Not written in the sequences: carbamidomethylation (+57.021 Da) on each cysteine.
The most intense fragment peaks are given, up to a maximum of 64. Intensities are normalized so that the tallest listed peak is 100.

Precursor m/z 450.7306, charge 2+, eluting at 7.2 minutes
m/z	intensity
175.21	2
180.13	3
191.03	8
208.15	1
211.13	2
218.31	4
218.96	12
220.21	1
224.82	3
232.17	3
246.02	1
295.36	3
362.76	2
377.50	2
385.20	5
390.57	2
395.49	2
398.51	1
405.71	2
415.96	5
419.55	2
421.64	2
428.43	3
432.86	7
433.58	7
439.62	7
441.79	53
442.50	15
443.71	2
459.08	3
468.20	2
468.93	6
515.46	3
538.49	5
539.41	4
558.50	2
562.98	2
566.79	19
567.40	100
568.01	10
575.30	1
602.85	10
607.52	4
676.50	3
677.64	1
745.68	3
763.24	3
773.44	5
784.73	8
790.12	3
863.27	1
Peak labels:
676.50 → y6
441.79 → precursor-H2O(2+)
677.64 → y6+i
First choice: HSTIATDR (0.95)
Modified residues: none | Elemental formula: C36H61N13O14 | Monoisotopic mass: 899.4461 Da | Matched intensity: 16% | Bonds covered: 1 of 7 | Protein: GDP-mannose 4,6-dehydratase (gmd, A0A2T5IQ36) | Location: 36-43 | Precursor neutral mass: 899.447 Da | Residues whose order the peaks leave open: H1-S2, T3-R8

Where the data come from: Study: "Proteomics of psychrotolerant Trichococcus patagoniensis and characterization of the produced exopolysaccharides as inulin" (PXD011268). Sample from Trichococcus patagoniensis. Sample details: strain: DSM 18806T; material: cells; treatment: growth at 30 °C; extract: French press lysate, in-gel tryptic digest; fraction: gel slice c. Proteins were digested with trypsin. How were the spectra acquired? On LTQ Orbitrap, using CID. Expect fragment mass errors of up to 0.5 m/z.